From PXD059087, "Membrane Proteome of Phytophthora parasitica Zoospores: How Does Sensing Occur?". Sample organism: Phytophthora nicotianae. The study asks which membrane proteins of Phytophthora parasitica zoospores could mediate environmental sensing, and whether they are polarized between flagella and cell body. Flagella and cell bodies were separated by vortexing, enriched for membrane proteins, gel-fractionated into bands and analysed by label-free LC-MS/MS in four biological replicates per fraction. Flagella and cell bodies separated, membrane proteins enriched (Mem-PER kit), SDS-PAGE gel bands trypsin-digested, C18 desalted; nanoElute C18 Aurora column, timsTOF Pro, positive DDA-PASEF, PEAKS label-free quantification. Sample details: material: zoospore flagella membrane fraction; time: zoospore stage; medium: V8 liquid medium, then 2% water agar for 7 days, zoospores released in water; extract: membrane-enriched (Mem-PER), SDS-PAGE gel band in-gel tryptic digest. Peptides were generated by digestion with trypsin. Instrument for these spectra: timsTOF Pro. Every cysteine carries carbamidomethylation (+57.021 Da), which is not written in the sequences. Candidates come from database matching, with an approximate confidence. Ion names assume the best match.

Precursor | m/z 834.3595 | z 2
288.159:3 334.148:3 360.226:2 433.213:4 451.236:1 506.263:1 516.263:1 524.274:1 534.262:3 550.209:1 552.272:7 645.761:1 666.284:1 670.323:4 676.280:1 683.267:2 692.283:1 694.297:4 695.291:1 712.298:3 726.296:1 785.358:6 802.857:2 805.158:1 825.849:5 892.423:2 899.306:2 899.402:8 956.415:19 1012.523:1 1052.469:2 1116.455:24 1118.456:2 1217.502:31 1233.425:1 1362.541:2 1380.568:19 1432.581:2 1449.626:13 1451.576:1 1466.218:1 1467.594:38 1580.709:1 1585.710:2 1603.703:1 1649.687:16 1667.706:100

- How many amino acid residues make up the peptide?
  Residues: 15.

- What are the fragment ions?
  y4 (360.226); y6 +YM(ox) (670.323); y7 +D (785.358); y8 +N (899.402); y9 +G (956.415); y10 +C (1116.455); y11 +T (1217.502); y12 +Y (1380.568); y13 +S (1467.594); y14 +I (1580.709); b3 +SIS (288.159); b5 +YT (552.272); b6 +C (712.298); y9-CH4SO (892.423); y10-NH3++ (550.209); y12-H2O (1362.541); b4-H2O (433.213); b5-H2O (534.262); b6-H2O (694.297); b13-H2O (1432.581); a5 (524.274); precursor-NH3++ (825.849)

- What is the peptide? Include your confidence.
  SISYTCGNDYM(ox)AAAK [99%]